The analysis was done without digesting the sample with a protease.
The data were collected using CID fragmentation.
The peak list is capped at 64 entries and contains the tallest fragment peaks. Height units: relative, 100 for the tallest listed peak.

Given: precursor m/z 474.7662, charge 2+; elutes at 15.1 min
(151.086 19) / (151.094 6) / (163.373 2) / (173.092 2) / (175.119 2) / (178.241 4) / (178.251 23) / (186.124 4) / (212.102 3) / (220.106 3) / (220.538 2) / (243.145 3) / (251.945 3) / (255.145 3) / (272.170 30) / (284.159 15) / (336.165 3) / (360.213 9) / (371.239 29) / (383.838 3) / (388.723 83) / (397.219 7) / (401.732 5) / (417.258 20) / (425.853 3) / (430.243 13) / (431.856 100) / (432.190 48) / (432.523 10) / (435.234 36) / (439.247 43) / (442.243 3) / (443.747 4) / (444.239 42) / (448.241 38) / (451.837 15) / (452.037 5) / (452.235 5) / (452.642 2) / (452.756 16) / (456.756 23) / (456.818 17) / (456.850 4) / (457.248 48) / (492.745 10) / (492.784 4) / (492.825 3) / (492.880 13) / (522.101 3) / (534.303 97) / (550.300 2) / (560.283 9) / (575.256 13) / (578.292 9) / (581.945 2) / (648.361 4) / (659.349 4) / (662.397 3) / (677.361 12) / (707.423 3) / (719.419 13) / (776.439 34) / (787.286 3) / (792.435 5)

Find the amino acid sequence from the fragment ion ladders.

The precursor, m/z 474.7662 with charge state 2+, has neutral mass 947.518 Da.

From the C-terminus, the y series, with water plus one proton (19.018) as its origin:
y1 175.119: +156.101 = R
y2 272.170: +97.051 = P
y3 371.239: +99.069 = V
y4 534.303: +163.064 = Y
y5 662.397: +128.094 = K
y6 719.419: +57.022 = G
y7 776.439: +57.020 = G
Step from the final y ion to the whole peptide (MH+): 172.09 = a gap, perhaps A + T

b ions: N-terminus first, starting mass one proton (1.007):
b2 173.092: +172.085 = a gap, perhaps A + T
b(n) 578.292: +405.200 = a gap, left open
b(n) 677.361: +99.069 = V
The whole peptide (MH+ - H2O) lies 253.15 above the last b ion, matching a gap, perhaps P + R

Sequence with mass gaps: [172.085 Da]GGKYVPR.

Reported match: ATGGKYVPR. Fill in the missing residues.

- AT: calculated 172.085, observed 172.085
Whole peptide: calculated 947.519 Da, measured 947.518.

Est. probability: 99%
Assigned peaks:
m/z 175.119: y1
m/z 272.170: y2
m/z 371.239: y3
m/z 534.303: y4
m/z 662.397: y5
m/z 719.419: y6
m/z 360.213: y6++
m/z 776.439: y7
m/z 388.723: y7++
m/z 439.247: y8++
m/z 173.092: b2
m/z 578.292: b6
m/z 677.361: b7
m/z 255.145: y2-NH3
m/z 430.243: y8-H2O++
m/z 212.102: b3-H2O
m/z 397.219: b5-H2O
m/z 560.283: b6-H2O
m/z 659.349: b7-H2O
m/z 550.300: a6
m/z 186.124: GK internal
m/z 243.145: GGK internal